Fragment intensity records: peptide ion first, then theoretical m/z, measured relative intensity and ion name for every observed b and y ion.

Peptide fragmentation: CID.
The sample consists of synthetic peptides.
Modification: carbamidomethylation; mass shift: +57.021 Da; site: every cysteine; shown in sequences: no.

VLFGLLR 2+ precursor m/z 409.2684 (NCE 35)
213.160 350 b2+
288.203 30 y2+
303.192 60 y5++
360.228 160 b3+
401.287 20 y3+
458.309 110 y4+
530.334 20 b5+
605.377 999 y5+
643.418 10 b6+
718.461 30 y6+

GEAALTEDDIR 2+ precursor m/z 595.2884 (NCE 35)
175.119 10 y1+
187.071 40 b2+
258.108 120 b3+
288.203 140 y2+
329.146 130 b4+
403.230 30 y3+
431.219 20 y7++
442.230 300 b5+
502.256 150 y9++
518.257 130 y4+
543.277 140 b6+
647.299 320 y5+
672.320 60 b7+
748.347 999 y6+
787.347 20 b8+
861.431 410 y7+
902.374 110 b9+
932.468 130 y8+
1003.505 80 y9+
1015.458 50 b10+

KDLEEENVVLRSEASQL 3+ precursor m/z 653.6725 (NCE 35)
260.160 20 y2+
347.193 40 y3+
418.230 30 y4+
479.230 60 b8++
501.783 20 y9++
528.764 100 b9++
547.272 20 y5+
585.306 30 b10++
634.304 50 y6+
663.357 130 b11++
706.873 30 b12++
771.394 360 b13++
790.405 20 y7+
806.912 659 b14++
850.429 340 b15++
858.384 30 b7+
903.489 40 y8+
914.458 999 b16++
915.958 170 y16++
957.452 60 b8+
1002.558 20 y9+
1056.521 20 b9+